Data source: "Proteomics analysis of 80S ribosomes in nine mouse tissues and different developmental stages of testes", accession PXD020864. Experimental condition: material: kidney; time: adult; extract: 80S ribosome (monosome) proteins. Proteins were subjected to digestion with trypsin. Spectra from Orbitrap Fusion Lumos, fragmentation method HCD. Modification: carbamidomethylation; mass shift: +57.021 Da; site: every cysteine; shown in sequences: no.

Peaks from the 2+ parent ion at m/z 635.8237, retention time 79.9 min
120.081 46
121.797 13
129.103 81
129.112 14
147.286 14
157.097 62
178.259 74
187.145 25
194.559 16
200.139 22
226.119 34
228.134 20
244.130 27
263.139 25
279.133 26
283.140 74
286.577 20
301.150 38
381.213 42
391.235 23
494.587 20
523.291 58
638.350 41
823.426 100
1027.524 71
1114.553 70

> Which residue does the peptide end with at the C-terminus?
Lysine, K.

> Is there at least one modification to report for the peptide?
Yes, as follows: carbamylation on the N-terminus.

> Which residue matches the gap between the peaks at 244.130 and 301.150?
The two peaks differ by 57.020; this matches glycine (G), residue mass 57.021.

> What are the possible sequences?
  [Carbamyl]-LSGFGQSGIFSK | probable, 90%

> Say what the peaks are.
{"y3": 381.213, "y6": 638.350, "y8": 823.426, "y10": 1027.524, "y11": 1114.553, "b1": 157.097, "b2": 244.130, "b3": 301.150, "b2-H2O": 226.119, "b3-H2O": 283.140, "a1": 129.103, "F immonium": 120.081}

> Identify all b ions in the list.
b1, b2 and b3.

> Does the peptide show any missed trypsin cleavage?
None present.

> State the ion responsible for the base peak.
You are looking at y8 at m/z 823.426, which corresponds to the last 8 residues (GQSGIFSK), charge 1+.